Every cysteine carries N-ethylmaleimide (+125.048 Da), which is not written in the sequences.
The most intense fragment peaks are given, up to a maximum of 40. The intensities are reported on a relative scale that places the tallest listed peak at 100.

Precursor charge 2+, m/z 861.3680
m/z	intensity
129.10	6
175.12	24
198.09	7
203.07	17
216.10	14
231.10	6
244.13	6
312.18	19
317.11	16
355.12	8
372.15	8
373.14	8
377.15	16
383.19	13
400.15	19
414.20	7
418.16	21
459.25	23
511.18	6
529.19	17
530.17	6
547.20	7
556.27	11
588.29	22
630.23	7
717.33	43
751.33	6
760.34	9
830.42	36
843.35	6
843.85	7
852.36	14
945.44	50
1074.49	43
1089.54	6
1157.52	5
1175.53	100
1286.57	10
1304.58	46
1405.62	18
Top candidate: SDNTETEDIEEFHR - 0.99
Modifications: none
Formula: C70H104N20O31
Precursor error: +2.2 ppm
Share of listed intensity explained: 85%
Neutral mass: 1720.721 Da
Ions assigned: 175.12 -> y1; 198.09 -> NT-H2O internal; 203.07 -> b2; 216.10 -> NT internal; 231.10 -> TE internal; 312.18 -> y2; 317.11 -> b3; 400.15 -> b4-H2O; 418.16 -> b4; 459.25 -> y3; 529.19 -> b5-H2O; 530.17 -> b5-NH3; 547.20 -> b5; 588.29 -> y4; 630.23 -> b6-H2O; 717.33 -> y5; 751.33 -> y12-H2O++; 760.34 -> y12++; 830.42 -> y6; 852.36 -> precursor-H2O++; 945.44 -> y7; 1074.49 -> y8; 1157.52 -> y9-H2O; 1175.53 -> y9; 1286.57 -> y10-H2O; 1304.58 -> y10; 1405.62 -> y11

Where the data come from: Source organism: Caenorhabditis elegans. Study of how proteasome loss changes ubiquitinated peptides in young adult Caenorhabditis elegans. Day-5 adult worms were fed control vector RNAi or rpn-6 RNAi, and diGly-modified peptides were enriched and quantified label-free. Worms lysed in urea, trypsin digested, diGly (K-ε-GG) antibody enrichment of Ub-peptides, C18 StageTip cleanup, label-free LC-MS/MS on Q Exactive Plus. Recorded for this sample: material: whole worms; genotype: wild type; time: day 5 of adulthood; extract: diGly (K-ε-GG) peptide enrichment; treatment: vector RNAi (control). For digestion, trypsin was used. Tandem mass spectra were obtained by HCD.